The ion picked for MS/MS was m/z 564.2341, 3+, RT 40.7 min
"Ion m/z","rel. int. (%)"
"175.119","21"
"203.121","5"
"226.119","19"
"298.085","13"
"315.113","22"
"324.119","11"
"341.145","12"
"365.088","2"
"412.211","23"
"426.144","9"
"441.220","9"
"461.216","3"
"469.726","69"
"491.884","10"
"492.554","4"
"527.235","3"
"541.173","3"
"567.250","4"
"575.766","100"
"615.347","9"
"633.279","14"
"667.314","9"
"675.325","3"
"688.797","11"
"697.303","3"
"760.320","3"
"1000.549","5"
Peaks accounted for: {"y1 +R": 175.119, "y3 +HE": 441.220, "y5 +PE": 667.314, "y6²⁺ +R": 412.211, "y7²⁺ +D": 469.726, "y8²⁺ +D": 527.235, "y9²⁺ +P": 575.766, "y10²⁺ +D": 633.279, "y11²⁺ +Q[Ammonia-loss]": 688.797, "y12³⁺ +P": 491.884, "b3 +C[Carbamidomethyl]GP": 315.113, "b4 +Q[Ammonia-loss]": 426.144, "b5 +D": 541.173, "y7-NH3²⁺": 461.216, "y9-NH3²⁺": 567.250, "int PQ[Ammonia-loss]D": 324.119}
Interpretation: C[Carbamidomethyl]GPQ[Ammonia-loss]DPDDRPEHER (likely, 75%)
Precursor neutral mass: 1689.680 Da

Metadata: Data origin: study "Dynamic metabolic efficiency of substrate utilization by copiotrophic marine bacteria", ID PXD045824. The study's record names Alteromonas macleodii and Ruegeria pomeroyi DSS-3. Cleaved with trypsin. Data were collected on Orbitrap Fusion.